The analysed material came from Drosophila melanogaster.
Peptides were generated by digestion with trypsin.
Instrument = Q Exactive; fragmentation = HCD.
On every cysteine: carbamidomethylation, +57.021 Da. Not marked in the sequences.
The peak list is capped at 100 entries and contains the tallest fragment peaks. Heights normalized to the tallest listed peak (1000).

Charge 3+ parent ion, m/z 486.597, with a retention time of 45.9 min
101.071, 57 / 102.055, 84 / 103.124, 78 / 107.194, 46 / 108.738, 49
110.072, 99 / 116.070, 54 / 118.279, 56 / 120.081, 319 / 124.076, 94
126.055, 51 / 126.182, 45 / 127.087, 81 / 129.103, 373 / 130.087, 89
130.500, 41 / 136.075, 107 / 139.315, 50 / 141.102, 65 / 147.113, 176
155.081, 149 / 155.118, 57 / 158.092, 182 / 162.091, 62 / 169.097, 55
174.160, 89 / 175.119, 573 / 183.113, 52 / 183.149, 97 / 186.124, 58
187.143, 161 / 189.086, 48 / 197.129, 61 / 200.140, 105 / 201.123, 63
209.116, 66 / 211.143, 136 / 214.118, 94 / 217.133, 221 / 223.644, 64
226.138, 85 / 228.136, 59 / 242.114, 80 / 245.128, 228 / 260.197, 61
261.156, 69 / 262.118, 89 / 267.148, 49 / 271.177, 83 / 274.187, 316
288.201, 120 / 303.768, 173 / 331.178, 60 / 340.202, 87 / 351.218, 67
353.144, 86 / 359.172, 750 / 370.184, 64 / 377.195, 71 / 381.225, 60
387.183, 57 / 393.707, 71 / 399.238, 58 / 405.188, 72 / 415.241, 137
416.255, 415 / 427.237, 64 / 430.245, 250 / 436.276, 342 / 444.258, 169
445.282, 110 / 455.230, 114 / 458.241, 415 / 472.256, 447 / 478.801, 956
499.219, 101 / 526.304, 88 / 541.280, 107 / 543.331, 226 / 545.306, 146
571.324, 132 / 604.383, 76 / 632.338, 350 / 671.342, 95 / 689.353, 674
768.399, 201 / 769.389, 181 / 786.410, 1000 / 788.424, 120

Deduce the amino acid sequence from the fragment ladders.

The precursor at m/z 486.597, charge 3+, has a neutral mass of 1456.769 Da.

y ladder, read from the C-terminal end, beginning with water plus a proton (19.018):
y1 175.119: +156.101 = R
y2 288.201: +113.082 = L/I
y3 416.255: +128.054 = Q
y4 545.306: +129.051 = E
y5 632.338: +87.032 = S
y6 689.353: +57.015 = G
y7 786.410: +97.057 = P
The whole peptide (MH+) lies 671.37 above the last y ion, matching unidentified residues

For the b series, read from the N-terminus and start from a proton (1.007):
b2 211.143: +210.136 = maybe L/I + P; order not shown
b4 472.256: +261.113 = maybe F + N; order not shown
b5 571.324: +99.068 = V

Across the two ladders, b 571.324 to the complement of y 786.410: 101.05 = T

Result: {210.136}{261.113}VTPGSEQLR, incomplete where a mass is shown. I and L are not distinguished.

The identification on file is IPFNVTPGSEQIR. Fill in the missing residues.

210.136 Da is IP, whose residues add up to 210.137.
261.113 Da is FN, whose residues add up to 261.111.
Its calculated mass is 1456.767 Da, and the precursor gives 1456.769.

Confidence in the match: secure, 99%
Peak annotations: y7 786.410; int(PFN) 359.172; y6 689.353; y1 175.119; b4 472.256; int(PFNV) 458.241; y3 416.255; y5 632.338; Imm-F 120.081; a5 543.331; y7-H2O 768.399; y1-NH3 158.092; y7-NH3 769.389; a4 444.258; y4 545.306; b2 211.143; b5 571.324; y2 288.201; b4-NH3 455.230; a2 183.149; y6-H2O 671.342; b3-H2O 340.202; Imm-E 102.055; y2-NH3 271.177; int(PGS) 242.114; y7^2 393.707; y3-NH3 399.238; Imm-Q 101.071